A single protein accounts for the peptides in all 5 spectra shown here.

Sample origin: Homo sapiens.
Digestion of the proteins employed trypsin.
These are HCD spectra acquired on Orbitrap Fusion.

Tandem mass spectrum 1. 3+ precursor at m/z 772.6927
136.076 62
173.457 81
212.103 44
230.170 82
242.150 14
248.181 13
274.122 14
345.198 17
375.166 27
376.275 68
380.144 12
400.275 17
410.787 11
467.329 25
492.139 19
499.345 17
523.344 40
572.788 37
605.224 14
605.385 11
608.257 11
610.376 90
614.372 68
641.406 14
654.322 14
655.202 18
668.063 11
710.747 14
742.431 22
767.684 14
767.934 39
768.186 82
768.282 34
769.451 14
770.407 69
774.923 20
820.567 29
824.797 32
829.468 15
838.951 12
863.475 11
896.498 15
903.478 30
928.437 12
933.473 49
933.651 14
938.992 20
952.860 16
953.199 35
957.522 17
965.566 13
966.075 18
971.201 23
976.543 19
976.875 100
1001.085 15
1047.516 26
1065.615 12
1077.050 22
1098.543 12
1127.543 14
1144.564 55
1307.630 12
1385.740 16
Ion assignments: {"y3": 610.376, "whole tag": 230.170, "y4": 770.407, "y1": 376.275, "imm. Y": 136.076, "y7": 1144.564, "y5": 933.473, "y2": 523.344, "y7²⁺": 572.788, "b6": 768.282, "YPN internal": 375.166, "y6": 1047.516, "C[Carbamidomethyl]DTD internal": 492.139, "b2": 274.122, "b5": 605.224, "y7-NH3": 1127.543, "y8²⁺": 654.322, "TDY internal": 380.144, "y8": 1307.630}
Top hit: IC[Carbamidomethyl]DTDYIQYPNYC[Carbamidomethyl]SFK[TMT6plex]
P(correct): 0.99
Not ruled out: none

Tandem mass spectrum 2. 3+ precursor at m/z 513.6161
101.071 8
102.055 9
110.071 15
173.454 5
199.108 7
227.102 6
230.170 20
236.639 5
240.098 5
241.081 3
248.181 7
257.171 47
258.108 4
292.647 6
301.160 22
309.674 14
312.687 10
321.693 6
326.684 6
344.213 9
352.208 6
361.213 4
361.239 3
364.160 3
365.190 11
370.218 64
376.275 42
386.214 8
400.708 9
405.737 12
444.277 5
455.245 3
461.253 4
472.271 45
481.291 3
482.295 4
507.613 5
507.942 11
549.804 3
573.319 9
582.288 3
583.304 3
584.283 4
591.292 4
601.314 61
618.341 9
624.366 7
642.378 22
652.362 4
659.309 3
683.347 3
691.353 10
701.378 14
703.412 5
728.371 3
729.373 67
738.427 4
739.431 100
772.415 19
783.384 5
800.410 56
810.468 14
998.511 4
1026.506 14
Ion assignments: {"y4": 739.431, "b5": 729.373, "y4²⁺": 370.218, "b4": 601.314, "b6": 800.410, "y2²⁺": 257.171, "b3": 472.271, "y1": 376.275, "y3": 642.378, "whole tag": 230.170, "a6": 772.415, "imm. H": 110.071, "b8": 1026.506, "a5": 701.378, "y5": 810.468, "y5²⁺": 405.737, "prec-NH3³⁺": 507.942, "y3-H2O²⁺": 312.687, "b2": 344.213, "a4": 573.319, "imm. E": 102.055, "imm. Q": 101.071, "PE-CO internal": 199.108, "y3-H2O": 624.366, "PE internal": 227.102, "y3²⁺": 321.693, "QE-H2O internal": 240.098, "b6-NH3": 783.384, "prec-H2O³⁺": 507.613, "a3": 444.277, "QE internal": 258.108, "y6-NH3²⁺": 461.253, "y4-H2O²⁺": 361.213, "a8": 998.511, "b4-NH3": 584.283, "b3-NH3": 455.245, "b9²⁺": 582.288, "b4-H2O": 583.304, "PEH internal": 364.160}
Top hit: [TMT6plex]-GGQEQAPEHK[TMT6plex]
P(correct): 0.99
Not ruled out: none

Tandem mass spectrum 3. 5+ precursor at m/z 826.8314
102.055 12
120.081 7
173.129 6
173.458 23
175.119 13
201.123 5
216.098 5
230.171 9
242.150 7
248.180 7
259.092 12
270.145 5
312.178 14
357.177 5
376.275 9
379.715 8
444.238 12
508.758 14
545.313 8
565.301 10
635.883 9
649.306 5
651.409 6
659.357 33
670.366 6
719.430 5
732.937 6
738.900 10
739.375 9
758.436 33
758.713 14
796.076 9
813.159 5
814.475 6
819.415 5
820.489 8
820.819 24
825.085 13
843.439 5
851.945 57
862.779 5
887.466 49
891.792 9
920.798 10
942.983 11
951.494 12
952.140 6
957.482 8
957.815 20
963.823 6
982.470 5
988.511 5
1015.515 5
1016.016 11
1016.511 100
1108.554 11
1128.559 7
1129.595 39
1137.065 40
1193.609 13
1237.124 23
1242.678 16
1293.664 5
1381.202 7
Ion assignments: {"b7": 1016.511, "y12²⁺": 851.945, "b6": 887.466, "y18²⁺": 1137.065, "b8": 1129.595, "b4": 659.357, "y20²⁺": 1237.124, "b9": 1242.678, "y2": 312.178, "y20³⁺": 825.085, "y1": 175.119, "y19²⁺": 1193.609, "y14²⁺": 951.494, "imm. E": 102.055, "EE internal": 259.092, "y14-NH3²⁺": 942.983, "y15²⁺": 1016.016, "y17²⁺": 1108.554, "y23³⁺": 920.798, "y10²⁺": 738.900, "whole tag": 230.171, "y19³⁺": 796.076, "y22³⁺": 891.792, "y17³⁺": 739.375, "b3": 545.313, "y18-NH3²⁺": 1128.559, "LQ internal": 242.150, "SL-CO internal": 173.129, "y9²⁺": 670.366, "y8": 982.470, "SL internal": 201.123, "a7": 988.511, "y21³⁺": 862.779, "QS internal": 216.098, "y12-NH3²⁺": 843.439, "y21²⁺": 1293.664}
Top hit: [TMT6plex]-LSN[Deamidated]NVEELLQSSLSLGGQEQAPEHK[TMT6plex]QEQGVEHR
P(correct): 0.90
Not ruled out: none

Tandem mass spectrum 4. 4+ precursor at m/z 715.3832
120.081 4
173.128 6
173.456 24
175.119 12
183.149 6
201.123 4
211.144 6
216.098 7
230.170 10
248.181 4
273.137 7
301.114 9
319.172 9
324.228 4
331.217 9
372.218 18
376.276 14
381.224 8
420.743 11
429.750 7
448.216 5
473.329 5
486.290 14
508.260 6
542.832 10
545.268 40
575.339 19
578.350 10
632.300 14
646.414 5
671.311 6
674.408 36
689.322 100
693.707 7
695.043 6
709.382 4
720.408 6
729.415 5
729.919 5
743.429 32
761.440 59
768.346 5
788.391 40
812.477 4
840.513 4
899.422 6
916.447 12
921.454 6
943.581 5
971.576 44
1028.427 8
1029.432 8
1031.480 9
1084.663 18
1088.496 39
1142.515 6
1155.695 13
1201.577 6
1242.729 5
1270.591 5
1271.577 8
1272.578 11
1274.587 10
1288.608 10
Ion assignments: {"y7": 689.322, "b5": 761.440, "b7": 971.576, "y8": 788.391, "y5": 545.268, "y11": 1088.496, "b4": 674.408, "b5-H2O": 743.429, "b3": 575.339, "b8": 1084.663, "y6": 632.300, "b9": 1155.695, "y9": 916.447, "y1": 175.119, "y13-NH3 13C": 1272.578, "whole tag": 230.170, "y13": 1288.608, "y3": 319.172, "b1": 331.217, "y10": 1031.480, "GN[Deamidated]Q internal": 301.114, "y13-NH3": 1271.577, "y5²⁺": 273.137, "y4-NH3²⁺": 216.098, "y9-NH3": 899.422, "PL internal": 211.144, "y7-H2O": 671.311, "PL-CO internal": 183.149, "y12": 1201.577, "SL-CO internal": 173.128, "a4": 646.414, "a7": 943.581, "b10": 1242.729, "y4": 448.216, "PLL internal": 324.228, "imm. F": 120.081, "SL internal": 201.123}
Top hit: [TMT6plex]-TPFVSPLLASQSLSIGN[Deamidated]QVGSPESGR
P(correct): 0.99
Not ruled out: none

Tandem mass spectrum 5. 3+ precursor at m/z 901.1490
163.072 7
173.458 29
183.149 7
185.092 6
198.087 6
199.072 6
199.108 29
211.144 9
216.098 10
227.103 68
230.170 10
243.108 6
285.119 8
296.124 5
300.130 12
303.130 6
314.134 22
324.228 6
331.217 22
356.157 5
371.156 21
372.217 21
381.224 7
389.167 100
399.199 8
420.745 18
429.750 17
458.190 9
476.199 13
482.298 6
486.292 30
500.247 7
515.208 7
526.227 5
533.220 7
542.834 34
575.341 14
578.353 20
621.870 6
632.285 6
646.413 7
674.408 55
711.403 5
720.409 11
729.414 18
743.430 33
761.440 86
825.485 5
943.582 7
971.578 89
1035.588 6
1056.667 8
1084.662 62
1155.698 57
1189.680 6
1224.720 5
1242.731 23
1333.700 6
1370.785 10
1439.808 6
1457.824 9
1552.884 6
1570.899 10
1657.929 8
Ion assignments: {"y4": 389.167, "b7": 971.578, "b5": 761.440, "PE internal": 227.103, "b8": 1084.662, "b9": 1155.698, "b4": 674.408, "b5-H2O": 743.430, "PE-CO internal": 199.108, "b10": 1242.731, "SPE internal": 314.134, "b1": 331.217, "y4-H2O": 371.156, "b3": 575.341, "y5": 476.199, "GNQ internal": 300.130, "b13": 1570.899, "whole tag": 230.170, "b11": 1370.785, "SQ internal": 216.098, "y5-H2O": 458.190, "PL internal": 211.144, "b12": 1457.824, "b14": 1657.929, "GNQV internal": 399.199, "a8": 1056.667, "SQS-H2O internal": 285.119, "a4": 646.413, "a7": 943.582, "y2": 163.072, "PL-CO internal": 183.149, "y6": 533.220, "y6-H2O": 515.208, "y7": 632.285, "SP internal": 185.092, "b12-H2O": 1439.808, "NQ internal": 243.108, "PLLAS internal": 482.298, "SQ-H2O internal": 198.087, "PLL internal": 324.228, "b13-H2O": 1552.884, "SQS internal": 303.130, "SPE-H2O internal": 296.124, "b10-H2O": 1224.720}
Top hit: [TMT6plex]-TPFVSPLLASQSLSIGNQVGSPESG
P(correct): 0.99
Not ruled out: none

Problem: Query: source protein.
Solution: Acrosin-binding protein (ACRBP, Q8NEB7).

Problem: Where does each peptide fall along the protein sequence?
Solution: LSNNVEELLQSSLSLGGQEQAPEHKQEQGVEHR (172-204), GGQEQAPEHK (187-196), TPFVSPLLASQSLSIGNQVGSPESG (402-426), TPFVSPLLASQSLSIGNQVGSPESGR (402-427), ICDTDYIQYPNYCSFK (476-491).

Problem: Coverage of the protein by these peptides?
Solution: covered=75; length=543 residues; coverage=14%